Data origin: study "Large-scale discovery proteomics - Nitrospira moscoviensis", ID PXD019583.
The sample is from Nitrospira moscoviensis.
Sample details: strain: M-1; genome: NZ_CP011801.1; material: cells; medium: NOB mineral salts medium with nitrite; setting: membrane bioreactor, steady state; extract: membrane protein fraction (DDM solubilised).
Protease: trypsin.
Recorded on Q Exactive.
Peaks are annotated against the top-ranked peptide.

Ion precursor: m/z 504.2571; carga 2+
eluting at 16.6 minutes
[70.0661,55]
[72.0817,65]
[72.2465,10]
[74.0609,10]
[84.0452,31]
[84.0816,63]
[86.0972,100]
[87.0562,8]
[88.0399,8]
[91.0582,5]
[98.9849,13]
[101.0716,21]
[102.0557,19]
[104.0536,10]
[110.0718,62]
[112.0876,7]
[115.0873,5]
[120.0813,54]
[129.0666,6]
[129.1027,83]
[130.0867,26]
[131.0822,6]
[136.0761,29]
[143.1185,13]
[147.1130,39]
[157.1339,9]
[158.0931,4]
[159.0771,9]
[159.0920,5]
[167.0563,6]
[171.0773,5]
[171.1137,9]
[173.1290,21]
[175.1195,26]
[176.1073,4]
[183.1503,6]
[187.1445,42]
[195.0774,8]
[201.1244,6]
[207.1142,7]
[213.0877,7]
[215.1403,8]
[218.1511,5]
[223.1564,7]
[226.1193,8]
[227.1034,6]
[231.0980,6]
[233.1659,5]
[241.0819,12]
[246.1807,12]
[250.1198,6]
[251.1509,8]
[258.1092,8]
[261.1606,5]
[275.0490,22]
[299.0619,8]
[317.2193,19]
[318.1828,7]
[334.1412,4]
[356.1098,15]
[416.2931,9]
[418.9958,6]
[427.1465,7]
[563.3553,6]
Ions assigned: 147.11 (y_1) | 246.18 (y_2) | 317.22 (y_3) | 563.36 (y_5) | 129.10 (y_1-H2O) | 130.09 (y_1-NH3) | 241.08 (b_2-H2O) | 356.11 (b_3-H2O) | 427.15 (b_4-H2O) | 102.06 (a_1) | 231.10 (a_2) | 318.18 (internal AFV) | 334.14 (internal DAF) | 72.08 (imm(V)) | 84.05 (imm(E-H2O)) | 84.08 (imm(K-NH3)) | 88.04 (imm(D)) | 120.08 (imm(F))
Candidate peptides:
1. EEDAFVAVK	99%
Elemental formula: C45H70N10O16 | Calculated mass: 1006.4971 Da | Mass error: +2.5 ppm | Explained intensity: 43% | Source protein: Dihydroxy-acid dehydratase (ilvD, A0A0K2GGT9) | Protein positions: 414-422 | Precursor neutral mass: 1006.500 Da | Residues whose order the peaks leave open: E1-A4, F5-V6